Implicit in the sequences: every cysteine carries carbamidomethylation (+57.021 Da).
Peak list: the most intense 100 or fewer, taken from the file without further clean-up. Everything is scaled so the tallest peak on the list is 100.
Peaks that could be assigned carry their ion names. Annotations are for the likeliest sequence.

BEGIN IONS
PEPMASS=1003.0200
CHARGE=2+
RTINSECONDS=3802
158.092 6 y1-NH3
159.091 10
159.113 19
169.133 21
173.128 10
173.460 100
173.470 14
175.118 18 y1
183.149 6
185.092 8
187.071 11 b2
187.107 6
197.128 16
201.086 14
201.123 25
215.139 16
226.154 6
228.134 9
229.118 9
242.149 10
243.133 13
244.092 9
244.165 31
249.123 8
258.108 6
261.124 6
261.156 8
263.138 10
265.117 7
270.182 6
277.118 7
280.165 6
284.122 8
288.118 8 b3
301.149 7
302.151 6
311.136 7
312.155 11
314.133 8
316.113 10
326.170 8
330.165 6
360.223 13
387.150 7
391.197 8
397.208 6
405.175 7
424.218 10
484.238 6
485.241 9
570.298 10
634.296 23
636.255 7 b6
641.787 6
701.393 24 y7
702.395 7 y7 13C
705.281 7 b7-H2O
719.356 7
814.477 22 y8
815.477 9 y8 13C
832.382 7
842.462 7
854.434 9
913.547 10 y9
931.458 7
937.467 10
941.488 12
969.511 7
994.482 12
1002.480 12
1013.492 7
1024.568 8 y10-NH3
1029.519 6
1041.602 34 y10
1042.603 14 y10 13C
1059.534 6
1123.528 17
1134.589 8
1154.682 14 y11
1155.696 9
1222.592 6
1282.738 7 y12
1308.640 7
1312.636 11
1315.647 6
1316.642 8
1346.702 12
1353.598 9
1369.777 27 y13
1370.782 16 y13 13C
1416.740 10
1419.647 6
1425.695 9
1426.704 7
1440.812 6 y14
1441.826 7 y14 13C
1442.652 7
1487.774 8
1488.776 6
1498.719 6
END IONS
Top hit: ADTYNASQIQVLGGLEAVR
Confidence in the match: 99%
Mods: none; Molecular formula: C86H141N25O30; Calculated mass: 2004.0276 Da; Mass error: -1.1 ppm

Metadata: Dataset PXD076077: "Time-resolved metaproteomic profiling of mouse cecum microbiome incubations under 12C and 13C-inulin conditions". Proteins were digested with trypsin. Acquisition details: instrument Orbitrap Fusion, fragmentation HCD.